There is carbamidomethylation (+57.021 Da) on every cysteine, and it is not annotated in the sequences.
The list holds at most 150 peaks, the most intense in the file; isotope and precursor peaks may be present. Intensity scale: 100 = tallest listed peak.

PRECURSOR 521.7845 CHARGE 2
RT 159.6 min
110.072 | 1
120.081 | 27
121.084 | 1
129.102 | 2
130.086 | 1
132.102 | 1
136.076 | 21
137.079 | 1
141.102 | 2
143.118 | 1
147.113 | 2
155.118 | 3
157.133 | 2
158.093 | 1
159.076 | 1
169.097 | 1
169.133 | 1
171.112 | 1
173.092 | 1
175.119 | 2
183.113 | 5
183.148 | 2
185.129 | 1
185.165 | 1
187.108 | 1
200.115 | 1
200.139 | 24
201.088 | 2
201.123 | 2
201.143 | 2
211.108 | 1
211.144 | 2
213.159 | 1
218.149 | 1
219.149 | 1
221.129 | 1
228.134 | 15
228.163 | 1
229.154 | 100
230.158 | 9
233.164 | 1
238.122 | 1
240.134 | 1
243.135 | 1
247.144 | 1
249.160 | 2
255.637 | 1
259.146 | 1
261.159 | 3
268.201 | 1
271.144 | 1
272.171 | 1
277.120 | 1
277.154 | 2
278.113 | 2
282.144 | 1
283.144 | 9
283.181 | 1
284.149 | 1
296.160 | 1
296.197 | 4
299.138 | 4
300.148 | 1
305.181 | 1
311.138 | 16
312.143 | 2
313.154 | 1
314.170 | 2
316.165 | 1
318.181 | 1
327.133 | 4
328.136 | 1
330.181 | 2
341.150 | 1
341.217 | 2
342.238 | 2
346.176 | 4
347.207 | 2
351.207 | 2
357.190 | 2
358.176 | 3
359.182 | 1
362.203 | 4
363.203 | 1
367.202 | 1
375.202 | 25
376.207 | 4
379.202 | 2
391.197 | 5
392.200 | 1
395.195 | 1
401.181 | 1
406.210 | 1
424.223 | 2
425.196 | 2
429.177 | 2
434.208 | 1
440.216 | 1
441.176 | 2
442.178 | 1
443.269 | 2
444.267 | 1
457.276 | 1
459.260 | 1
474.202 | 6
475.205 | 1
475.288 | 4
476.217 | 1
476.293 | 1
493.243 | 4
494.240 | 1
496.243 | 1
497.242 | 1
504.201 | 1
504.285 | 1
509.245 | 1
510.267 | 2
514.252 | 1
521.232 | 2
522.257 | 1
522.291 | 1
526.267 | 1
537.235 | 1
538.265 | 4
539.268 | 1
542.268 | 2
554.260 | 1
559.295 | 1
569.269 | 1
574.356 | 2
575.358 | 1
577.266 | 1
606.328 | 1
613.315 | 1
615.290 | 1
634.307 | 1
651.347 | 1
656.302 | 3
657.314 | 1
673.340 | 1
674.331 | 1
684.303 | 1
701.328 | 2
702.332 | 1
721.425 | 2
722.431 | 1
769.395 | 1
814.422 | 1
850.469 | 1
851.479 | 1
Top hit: NLFYYLPL (highly likely, 95%)
Mods: none | Elemental formula: C54H75N9O12 | Theoretical neutral mass: 1041.5535 Da | Bonds covered: 6 of 7 | Protein: ABC-type transporter, periplasmic component (Rmet_2122, Q1LLH5) | Protein's organism: Cupriavidus metallidurans | Neutral mass: 1041.554 Da | Specificity: one end was not made by the enzyme
Peak annotations: immonium F = 120.081, immonium F iso1 = 121.084, y1 = 132.102, immonium Y = 136.076, immonium Y iso1 = 137.079, a2 = 200.139, a2 iso1 = 201.143, b2-17 = 211.108, y2-18 = 211.144, b2 = 228.134, y2 = 229.154, y2 iso1 = 230.158, int(LF-28) = 233.164, int(YL-28) = 249.160, int(LF) = 261.159, int(YL) = 277.154, int(FY-28) = 283.144, int(FY-28) iso1 = 284.149, int(YY-28) = 299.138, int(FY) = 311.138, int(FY) iso1 = 312.143, int(YY) = 327.133, int(YY) iso1 = 328.136, y3 = 342.238, a3 = 347.207, b3-18 = 357.190, b3-17 = 358.176, b3-17 iso1 = 359.182, b3 = 375.202, b3 iso1 = 376.207, int(LFY) = 424.223, int(YYL) = 440.216, int(FYY) = 474.202, int(FYY) iso1 = 475.205, a4 = 510.267, b4 = 538.265, b4 iso1 = 539.268, b5-17 = 684.303, b5 = 701.328, b5 iso1 = 702.332

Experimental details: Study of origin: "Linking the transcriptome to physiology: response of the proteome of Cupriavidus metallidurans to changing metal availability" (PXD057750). The sample is from Cupriavidus metallidurans CH34. The sample: medium: Tris-buffered mineral salt medium with sodium gluconate. Digestion protease: trypsin. Setup: Orbitrap Exploris 480, HCD.